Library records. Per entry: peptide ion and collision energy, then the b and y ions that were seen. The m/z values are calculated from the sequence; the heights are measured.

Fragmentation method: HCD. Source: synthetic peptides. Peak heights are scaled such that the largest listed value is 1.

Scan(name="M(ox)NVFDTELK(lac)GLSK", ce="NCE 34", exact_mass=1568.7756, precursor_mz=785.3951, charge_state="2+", moz=[147.113,234.145,262.086,347.229,361.154,404.250,604.366,717.451,846.493,947.541,1062.568,1209.636,1308.705], height=[0.800,0.277,1.000,0.137,0.850,0.578,0.203,0.135,0.164,0.295,0.401,0.639,0.188], label=["y_1","y_2","b_2","y_3","b_3","y_4","y_5","y_6","y_7","y_8","y_9","y_10","y_11"])

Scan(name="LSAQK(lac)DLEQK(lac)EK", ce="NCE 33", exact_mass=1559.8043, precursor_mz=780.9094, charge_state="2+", moz=[147.113,201.123,276.155,400.219,476.271,600.335,604.330,645.333,715.362,733.373,846.457,961.484,1161.600,1289.658,1360.695,1447.728], height=[0.419,0.384,0.170,0.208,0.354,0.068,0.377,0.120,0.248,0.464,0.405,1.000,0.923,0.129,0.225,0.095], label=["y_1","b_2","y_2","b_4","y_3","b_5","y_4","y_9²⁺","b_6","y_5","y_6","y_7","y_8","y_9","y_10","y_11"])

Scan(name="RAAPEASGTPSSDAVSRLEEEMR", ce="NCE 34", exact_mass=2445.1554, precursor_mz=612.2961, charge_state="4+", moz=[175.119,198.621,228.146,263.143,298.661,299.183,306.159,342.177,407.208,421.212,435.202,525.278,535.923,564.245,574.790,596.315,610.309,667.822,683.347,693.287,711.338,740.369,754.854,803.380,806.371,841.416,853.904,882.415,925.931,961.450,1112.533], height=[0.095,0.022,0.008,0.034,0.025,0.151,0.156,0.015,0.013,0.024,0.038,0.342,0.179,0.016,0.032,0.224,0.223,0.087,0.135,0.014,0.177,0.249,0.423,1.000,0.021,0.141,0.052,0.077,0.047,0.013,0.009], label=["y_1","b_4²⁺","b_2","b_5²⁺","b_6²⁺","b_3","y_2","b_7²⁺","y_10³⁺","b_9²⁺","y_3","b_5","y_14³⁺","y_4","y_9²⁺","b_6","y_10²⁺","y_11²⁺","b_7","y_5","y_12²⁺","b_8","y_13²⁺","y_14²⁺","y_6","b_9","y_15²⁺","y_16²⁺","y_17²⁺","y_18²⁺","b_12"])

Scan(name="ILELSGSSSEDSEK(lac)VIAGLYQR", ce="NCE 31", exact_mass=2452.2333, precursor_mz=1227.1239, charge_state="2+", moz=[175.119,227.175,303.178,356.218,466.241,469.302,556.334,579.325,613.356,636.346,668.367,700.388,707.383,787.420,790.402,820.468,874.452,877.434,909.454,919.536,992.977,994.507,1003.494,1049.519,1114.040,1118.521,1119.652,1205.553,1248.695,1334.596,1335.727,1450.754,1534.712,1579.796,1633.780,1666.828,1746.864,1753.860,1840.892,1874.923,1897.914,1984.946], height=[0.181,0.367,0.166,0.566,0.460,0.118,0.052,0.122,0.050,0.655,0.002,0.058,1.000,0.014,0.001,0.746,0.008,0.010,0.002,0.311,0.028,0.005,0.028,0.025,0.002,0.044,0.199,0.011,0.078,0.032,0.133,0.091,0.025,0.049,0.014,0.142,0.003,0.095,0.033,0.004,0.093,0.049], label=["y_1","b_2","y_2","b_3","y_3","b_4","b_5","y_4","b_6","y_5","y_11²⁺","b_7","y_6","b_8","y_13²⁺","y_7","b_9","y_15²⁺","b_17²⁺","y_8","y_18²⁺","b_19²⁺","b_10","y_19²⁺","y_20²⁺","b_11","y_9","b_12","y_10","b_13","y_11","y_12","b_14","y_13","b_15","y_14","b_16","y_15","y_16","b_18","y_17","y_18"])

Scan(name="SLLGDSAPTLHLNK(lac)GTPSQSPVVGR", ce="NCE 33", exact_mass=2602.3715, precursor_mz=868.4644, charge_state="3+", moz=[175.119,201.123,232.140,314.207,331.209,371.229,430.277,463.756,486.256,514.280,527.330,573.288,614.362,644.325,741.378,742.421,824.942,829.453,881.484,926.505,932.008,980.534,1016.053,1027.553,1059.569,1084.575,1092.568,1117.082,1137.092,1145.593,1202.135,1205.652,1284.691,1319.695,1398.734,1511.818,1648.877,1677.881,1761.961,1863.008,1960.061], height=[0.110,0.665,0.168,0.107,0.073,0.032,0.011,0.155,0.034,0.018,0.246,0.016,0.204,0.015,0.013,0.108,0.196,0.153,0.053,1.000,0.027,0.535,0.133,0.111,0.168,0.458,0.019,0.113,0.174,0.479,0.217,0.020,0.150,0.057,0.303,0.228,0.147,0.024,0.013,0.015,0.015], label=["y_1","b_2","y_2","b_3","y_3","b_4","y_4","y_9²⁺","b_5","y_10²⁺","y_5","b_6","y_6","b_7","b_8","y_7","y_15²⁺","y_8","y_16²⁺","y_9","y_17²⁺","y_18²⁺","y_19²⁺","y_10","y_20²⁺","y_11","b_11","y_21²⁺","b_22²⁺","y_22²⁺","y_23²⁺","b_12","y_12","b_13","y_13","y_14","y_15","b_16","y_16","y_17","y_18"])